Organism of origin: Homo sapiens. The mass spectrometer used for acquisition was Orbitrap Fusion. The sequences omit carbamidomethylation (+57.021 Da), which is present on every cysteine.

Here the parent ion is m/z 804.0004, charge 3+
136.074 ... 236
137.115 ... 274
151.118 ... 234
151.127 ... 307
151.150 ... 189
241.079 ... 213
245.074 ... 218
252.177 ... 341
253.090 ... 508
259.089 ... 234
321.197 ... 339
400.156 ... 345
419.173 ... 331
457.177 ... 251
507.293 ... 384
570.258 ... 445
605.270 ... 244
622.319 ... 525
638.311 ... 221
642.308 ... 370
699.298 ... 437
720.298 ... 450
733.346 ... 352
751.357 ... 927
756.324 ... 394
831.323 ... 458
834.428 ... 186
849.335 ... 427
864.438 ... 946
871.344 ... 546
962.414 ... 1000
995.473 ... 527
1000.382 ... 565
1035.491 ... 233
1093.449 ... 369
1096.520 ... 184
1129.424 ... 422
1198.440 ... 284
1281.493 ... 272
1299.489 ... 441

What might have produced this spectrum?
DHFGLEGDEESTMLEDSVS(ph)PK(+8) 99%

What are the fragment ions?
y_1-18: 137.115
int EE-18: 241.079
int DE: 245.074
y_2: 252.177
b_2: 253.090
int EE: 259.089
y_3-98: 321.197
b_3: 400.156
y_3: 419.173
b_4: 457.177
y_5-98: 507.293
b_5: 570.258
y_5: 605.270
y_6-98: 622.319
b_6: 699.298
y_6: 720.298
y_7-98: 751.357
b_7: 756.324
y_7-18: 831.323
y_7: 849.335
y_8-98: 864.438
b_8: 871.344
y_8: 962.414
y_9-98: 995.473
b_9: 1000.382
y_9: 1093.449
y_10-98: 1096.520
b_10: 1129.424
b_11-18: 1198.440
b_12-18: 1299.489

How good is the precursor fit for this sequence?
The theoretical value, m/z 804.0010, yields a relative error of -0.7 ppm.

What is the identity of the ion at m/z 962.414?
The ion y_8 accounts for m/z 962.414: the last 8 residues (LEDSVSPK), charge 1+.

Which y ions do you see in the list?
y2, y3, y5, y6, y7, y8 and y9.

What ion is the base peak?
Assignment for m/z 962.414: y_8, i.e. the last 8 residues (LEDSVSPK), charge 1+.